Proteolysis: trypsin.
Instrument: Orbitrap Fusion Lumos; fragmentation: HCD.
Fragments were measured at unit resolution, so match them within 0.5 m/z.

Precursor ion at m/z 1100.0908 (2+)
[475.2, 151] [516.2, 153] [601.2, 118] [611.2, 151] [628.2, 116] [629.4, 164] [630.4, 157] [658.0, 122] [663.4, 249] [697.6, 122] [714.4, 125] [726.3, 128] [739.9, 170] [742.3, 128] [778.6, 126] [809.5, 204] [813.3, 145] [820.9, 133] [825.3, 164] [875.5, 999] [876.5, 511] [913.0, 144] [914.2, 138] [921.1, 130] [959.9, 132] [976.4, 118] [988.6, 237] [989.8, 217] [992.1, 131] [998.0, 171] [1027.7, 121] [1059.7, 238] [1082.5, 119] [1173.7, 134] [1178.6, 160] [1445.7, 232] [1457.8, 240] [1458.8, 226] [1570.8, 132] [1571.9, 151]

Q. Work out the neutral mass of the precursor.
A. 2198.167 Da = 2 × (m/z − 1.00728).

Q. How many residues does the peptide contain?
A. 21 amino acid residues.

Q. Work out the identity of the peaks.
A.
| m/z | ion |
|---|---|
| 663.4 | y6 |
| 875.5 | y8 +PD |
| 988.6 | y9 +I |
| 1059.7 | y10 +A |
| 1457.8 | y14 |
| 1570.8 | y15 +L |
| 516.2 | b5 |
| 629.4 | b6 +L |
| 742.3 | b7 +L |
| 1027.7 | b10 +GDL |
| 714.4 | a7 |
| 876.5 | y8 isotope |
| 1458.8 | y14 isotope |
| 1571.9 | y15 isotope |

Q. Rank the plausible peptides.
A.
#1 TGDELLLGDLLAIPDSQISTK (prob. 99%)

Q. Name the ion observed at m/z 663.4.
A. m/z 663.4: y6, the last 6 residues (SQISTK), charge 1+.

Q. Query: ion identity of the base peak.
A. The peak at m/z 875.5 comes from y8, that is, the last 8 residues (PDSQISTK), charge 1+.

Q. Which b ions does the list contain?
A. b5, b6, b7 and b10.

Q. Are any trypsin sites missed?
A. No site was missed.